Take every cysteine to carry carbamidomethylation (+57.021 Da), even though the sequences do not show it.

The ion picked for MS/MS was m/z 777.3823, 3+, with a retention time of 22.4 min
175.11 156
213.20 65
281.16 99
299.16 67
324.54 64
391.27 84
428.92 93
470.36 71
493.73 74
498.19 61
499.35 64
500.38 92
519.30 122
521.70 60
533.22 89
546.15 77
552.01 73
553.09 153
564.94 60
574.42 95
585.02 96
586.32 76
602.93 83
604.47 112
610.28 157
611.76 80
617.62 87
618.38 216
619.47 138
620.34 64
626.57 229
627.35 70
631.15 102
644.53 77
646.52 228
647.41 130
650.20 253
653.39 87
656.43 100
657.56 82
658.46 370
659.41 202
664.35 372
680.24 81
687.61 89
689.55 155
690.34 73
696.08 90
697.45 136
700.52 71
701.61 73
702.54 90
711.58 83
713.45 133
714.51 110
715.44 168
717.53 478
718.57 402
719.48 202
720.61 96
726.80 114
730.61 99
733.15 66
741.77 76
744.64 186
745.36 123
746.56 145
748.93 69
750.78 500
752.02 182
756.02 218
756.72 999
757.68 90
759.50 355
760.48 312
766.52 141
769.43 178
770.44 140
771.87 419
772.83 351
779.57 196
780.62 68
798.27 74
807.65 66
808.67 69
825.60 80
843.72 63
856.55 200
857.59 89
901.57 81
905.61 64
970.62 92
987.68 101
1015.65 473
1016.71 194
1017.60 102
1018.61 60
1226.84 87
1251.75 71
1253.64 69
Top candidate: RYAAALAPSNPNTM[Oxidation]HTVQSER
Chance of being right: 99%
Modifications: oxidation on M14; Precursor error: +0.7 ppm; Matched intensity: 32%; Bonds covered: 11 of 20; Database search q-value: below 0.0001; From protein: Sjogren's syndrome/scleroderma autoantigen 1 (Autoantigen p27) protein (TGME49_212260, S8GEK6); Protein positions: 311-331; Species: Toxoplasma gondii; Observed mass: 2329.125 Da
What each peak is: 175.11 y1 | 519.30 y4 | 618.38 y5 | 719.48 y6 | 856.55 y7 | 428.92 y7²⁺ | 553.09 y9²⁺ | 658.46 y11²⁺ | 715.44 y12²⁺ | 807.65 y14²⁺ | 646.52 b6 | 717.53 b7 | 901.57 b9 | 1015.65 b10 | 1226.84 b12 | 664.35 b13²⁺ | 700.52 b7-NH3 | 499.35 b10-H2O²⁺ | 689.55 a7 | 391.27 y3 or b3 | 970.62 y18²⁺ or b18²⁺ | 771.87 precursor-H2O³⁺ | 720.61 y6 iso1 | 857.59 y7 iso1 | 1016.71 b10 iso1

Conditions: Source species: Toxoplasma gondii. Protease: trypsin. Note that the instrument was Orbitrap Eclipse. Fragment tolerance: 0.5 m/z.